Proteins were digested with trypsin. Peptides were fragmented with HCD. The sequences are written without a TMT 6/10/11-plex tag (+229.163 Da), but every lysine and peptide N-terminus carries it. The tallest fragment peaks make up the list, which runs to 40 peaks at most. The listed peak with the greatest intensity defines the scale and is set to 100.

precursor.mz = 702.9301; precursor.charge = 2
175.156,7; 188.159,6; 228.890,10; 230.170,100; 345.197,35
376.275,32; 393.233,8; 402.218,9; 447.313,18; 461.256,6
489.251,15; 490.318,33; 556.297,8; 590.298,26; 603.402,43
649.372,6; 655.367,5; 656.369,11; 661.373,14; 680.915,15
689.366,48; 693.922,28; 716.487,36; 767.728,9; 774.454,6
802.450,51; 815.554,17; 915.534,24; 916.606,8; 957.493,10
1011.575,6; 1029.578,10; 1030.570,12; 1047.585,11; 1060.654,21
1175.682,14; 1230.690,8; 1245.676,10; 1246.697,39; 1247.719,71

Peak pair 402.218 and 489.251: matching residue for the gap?
Spacing 87.033 -> serine (S), residue mass 87.032.

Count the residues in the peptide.
Residue count: 9.

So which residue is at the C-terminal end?
Lysine, i.e. K.

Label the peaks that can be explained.
376.275 = y1+ +K | 490.318 = y2+ +N | 603.402 = y3+ +L | 716.487 = y4+ +I | 815.554 = y5+ +V | 916.606 = y6+ +T | 1060.654 = y8+ +GS | 345.197 = b1+ +D | 402.218 = b2+ +G | 489.251 = b3+ +S | 590.298 = b4+ +T | 689.366 = b5+ +V | 802.450 = b6+ +I | 915.534 = b7+ +L | 1029.578 = b8+ +N | 1011.575 = b8-H2O+ | 461.256 = a3+ | 661.373 = a5+ | 774.454 = a6+ | 693.922 = precursor-H2O++ | 230.170 = cleaved tag

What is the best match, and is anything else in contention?
- DGSTVILNK, probability 99%

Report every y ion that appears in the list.
y1, y2, y3, y4, y5, y6 and y8.

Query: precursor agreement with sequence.
Using the theoretical m/z of 702.9268, one obtains an error of +4.7 ppm.

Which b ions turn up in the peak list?
b1, b2, b3, b4, b5, b6, b7 and b8.

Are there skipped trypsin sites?
Missed sites: 0.